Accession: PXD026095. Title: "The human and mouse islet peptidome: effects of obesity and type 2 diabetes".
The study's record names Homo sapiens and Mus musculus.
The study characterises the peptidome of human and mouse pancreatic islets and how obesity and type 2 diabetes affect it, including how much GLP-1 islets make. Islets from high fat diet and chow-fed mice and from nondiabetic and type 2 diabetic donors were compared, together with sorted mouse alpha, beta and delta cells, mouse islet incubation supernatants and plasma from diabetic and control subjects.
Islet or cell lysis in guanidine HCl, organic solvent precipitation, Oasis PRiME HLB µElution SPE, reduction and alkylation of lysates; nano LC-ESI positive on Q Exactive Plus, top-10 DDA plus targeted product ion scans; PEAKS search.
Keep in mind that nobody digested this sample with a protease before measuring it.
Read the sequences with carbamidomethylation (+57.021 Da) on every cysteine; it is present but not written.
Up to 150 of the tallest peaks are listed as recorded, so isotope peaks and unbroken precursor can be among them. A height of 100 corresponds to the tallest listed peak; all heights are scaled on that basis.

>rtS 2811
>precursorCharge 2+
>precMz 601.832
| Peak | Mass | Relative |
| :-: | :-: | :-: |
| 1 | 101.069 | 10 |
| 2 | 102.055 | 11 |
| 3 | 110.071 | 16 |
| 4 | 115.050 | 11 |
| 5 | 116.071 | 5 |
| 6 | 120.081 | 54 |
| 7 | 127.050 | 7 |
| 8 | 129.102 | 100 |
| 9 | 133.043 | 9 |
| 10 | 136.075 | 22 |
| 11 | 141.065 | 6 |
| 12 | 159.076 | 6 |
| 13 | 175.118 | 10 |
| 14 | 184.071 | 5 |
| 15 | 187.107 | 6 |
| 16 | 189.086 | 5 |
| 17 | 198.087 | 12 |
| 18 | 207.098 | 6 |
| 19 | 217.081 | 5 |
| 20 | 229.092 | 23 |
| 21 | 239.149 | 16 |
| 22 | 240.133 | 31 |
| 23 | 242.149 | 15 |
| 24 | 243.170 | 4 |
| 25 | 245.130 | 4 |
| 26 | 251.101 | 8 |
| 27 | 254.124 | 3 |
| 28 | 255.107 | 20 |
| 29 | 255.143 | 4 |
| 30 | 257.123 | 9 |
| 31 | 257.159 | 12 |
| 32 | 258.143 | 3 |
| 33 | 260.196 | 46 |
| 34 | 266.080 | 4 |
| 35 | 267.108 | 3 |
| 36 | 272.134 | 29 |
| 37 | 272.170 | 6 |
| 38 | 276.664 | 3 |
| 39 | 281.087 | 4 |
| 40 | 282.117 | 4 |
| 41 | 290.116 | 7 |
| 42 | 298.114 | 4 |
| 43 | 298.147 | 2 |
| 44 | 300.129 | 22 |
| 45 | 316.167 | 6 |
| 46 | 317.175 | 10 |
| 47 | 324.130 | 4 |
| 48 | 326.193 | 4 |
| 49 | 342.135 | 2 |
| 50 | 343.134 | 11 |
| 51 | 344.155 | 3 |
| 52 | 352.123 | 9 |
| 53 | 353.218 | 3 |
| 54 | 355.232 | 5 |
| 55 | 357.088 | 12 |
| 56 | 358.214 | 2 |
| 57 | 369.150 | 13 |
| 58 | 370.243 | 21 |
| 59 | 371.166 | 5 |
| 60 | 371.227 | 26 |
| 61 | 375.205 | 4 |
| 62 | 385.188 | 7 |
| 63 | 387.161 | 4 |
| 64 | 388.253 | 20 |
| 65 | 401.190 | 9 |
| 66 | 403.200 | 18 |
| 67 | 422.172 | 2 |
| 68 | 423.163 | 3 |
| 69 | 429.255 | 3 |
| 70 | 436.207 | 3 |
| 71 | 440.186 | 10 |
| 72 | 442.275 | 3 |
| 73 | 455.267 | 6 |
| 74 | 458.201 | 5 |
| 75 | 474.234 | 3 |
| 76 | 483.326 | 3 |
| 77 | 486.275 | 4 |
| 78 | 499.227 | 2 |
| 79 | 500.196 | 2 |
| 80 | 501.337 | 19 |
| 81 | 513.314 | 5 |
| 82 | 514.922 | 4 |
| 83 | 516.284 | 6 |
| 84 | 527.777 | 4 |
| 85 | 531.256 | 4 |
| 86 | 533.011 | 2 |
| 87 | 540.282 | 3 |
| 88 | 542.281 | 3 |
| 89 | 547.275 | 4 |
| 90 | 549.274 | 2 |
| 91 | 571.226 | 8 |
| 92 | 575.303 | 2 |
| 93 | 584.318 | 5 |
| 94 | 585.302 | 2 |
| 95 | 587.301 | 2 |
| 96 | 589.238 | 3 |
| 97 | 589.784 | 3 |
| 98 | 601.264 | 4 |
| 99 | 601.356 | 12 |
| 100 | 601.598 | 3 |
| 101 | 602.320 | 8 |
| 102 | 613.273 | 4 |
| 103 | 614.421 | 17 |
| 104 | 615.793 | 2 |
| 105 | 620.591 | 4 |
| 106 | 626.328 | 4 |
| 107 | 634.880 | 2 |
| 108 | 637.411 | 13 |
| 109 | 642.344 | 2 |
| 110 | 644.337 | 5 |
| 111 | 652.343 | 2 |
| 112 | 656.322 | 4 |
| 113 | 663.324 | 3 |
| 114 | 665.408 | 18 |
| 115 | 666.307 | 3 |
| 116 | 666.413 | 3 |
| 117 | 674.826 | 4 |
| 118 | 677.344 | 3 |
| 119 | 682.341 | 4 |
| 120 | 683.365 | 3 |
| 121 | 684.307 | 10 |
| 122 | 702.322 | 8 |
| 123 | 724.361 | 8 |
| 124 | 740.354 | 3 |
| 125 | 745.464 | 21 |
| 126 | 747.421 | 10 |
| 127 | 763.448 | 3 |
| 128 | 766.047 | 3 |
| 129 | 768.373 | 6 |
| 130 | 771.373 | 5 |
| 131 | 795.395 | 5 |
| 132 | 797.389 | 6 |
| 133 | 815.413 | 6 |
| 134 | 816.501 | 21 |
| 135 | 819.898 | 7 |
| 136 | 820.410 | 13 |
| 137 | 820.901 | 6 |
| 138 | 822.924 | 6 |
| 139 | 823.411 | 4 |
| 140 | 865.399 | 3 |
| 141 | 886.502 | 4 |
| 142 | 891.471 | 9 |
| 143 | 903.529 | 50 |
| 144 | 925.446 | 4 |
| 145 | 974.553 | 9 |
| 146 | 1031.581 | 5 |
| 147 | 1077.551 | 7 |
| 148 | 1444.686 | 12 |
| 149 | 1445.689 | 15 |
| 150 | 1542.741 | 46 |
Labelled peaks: 260.196 = y2+ +KL; 388.253 = y3+ +Q; 501.337 = y4+ +I; 614.421 = y5+ +L; 745.464 = y6+ +M; 816.501 = y7+ +A; 903.529 = y8+ +S; 974.553 = y9+ +A; 1031.581 = y10+ +G; 115.050 = b2+ +GG; 229.092 = b4+ +GG; 300.129 = b5+ +A; 387.161 = b6+ +S; 458.201 = b7+ +A; 589.238 = b8+ +M; 702.322 = b9+ +L; 815.413 = b10+ +I; 243.170 = y2-NH3+; 370.243 = y3-H2O+; 371.227 = y3-NH3+; 483.326 = y4-H2O+; 886.502 = y8-NH3+; 282.117 = b5-H2O+; 369.150 = b6-H2O+; 440.186 = b7-H2O+; 571.226 = b8-H2O+; 684.307 = b9-H2O+; 797.389 = b10-H2O+; 925.446 = b11-H2O+; 527.777 = b12-NH3++; 272.134 = a5+; 290.116 = internal SAM; 316.167 = internal AML; 355.232 = internal LIQ; 358.214 = internal MLI; 403.200 = internal SAML; 486.275 = internal MLIQ; 101.069 = imm Q
Shortlist:
1) GGGGASAMLIQKL: 99%
Modified residues: none | Molecular formula: C51H91N15O16S | Intensity explained: 36% | Species: Homo sapiens | Precursor neutral mass: 1201.649 Da